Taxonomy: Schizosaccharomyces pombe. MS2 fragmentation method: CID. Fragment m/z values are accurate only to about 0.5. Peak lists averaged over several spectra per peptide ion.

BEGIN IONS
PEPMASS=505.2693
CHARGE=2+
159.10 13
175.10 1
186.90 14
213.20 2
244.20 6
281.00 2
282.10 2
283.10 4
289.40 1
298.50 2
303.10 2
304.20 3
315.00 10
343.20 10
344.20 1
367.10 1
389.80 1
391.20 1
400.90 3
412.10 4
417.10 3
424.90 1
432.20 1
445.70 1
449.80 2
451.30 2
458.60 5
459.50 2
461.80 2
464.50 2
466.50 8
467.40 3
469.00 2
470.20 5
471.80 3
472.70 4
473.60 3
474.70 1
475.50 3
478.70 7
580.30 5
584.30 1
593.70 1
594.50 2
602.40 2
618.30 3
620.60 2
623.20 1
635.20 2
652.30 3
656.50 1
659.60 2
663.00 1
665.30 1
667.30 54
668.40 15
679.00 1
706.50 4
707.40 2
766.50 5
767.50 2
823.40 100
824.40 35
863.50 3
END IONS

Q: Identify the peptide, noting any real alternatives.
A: SVGVSNYGVK - very strong

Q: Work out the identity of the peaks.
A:
| m/z | ion |
|---|---|
| 159.10 | a2 |
| 186.90 | b2 |
| 244.20 | b3 |
| 315.00 | a4 |
| 343.20 | b4 |
| 580.30 | y5 |
| 667.30 | y6 |
| 668.40 | y6 isotope |
| 766.50 | y7 |
| 767.50 | y7 isotope |
| 823.40 | y8 |
| 824.40 | y8 isotope |
| 863.50 | b9 |

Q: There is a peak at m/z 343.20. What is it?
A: Identity of m/z 343.20: b4 - the first 4 residues (SVGV), charge 1+.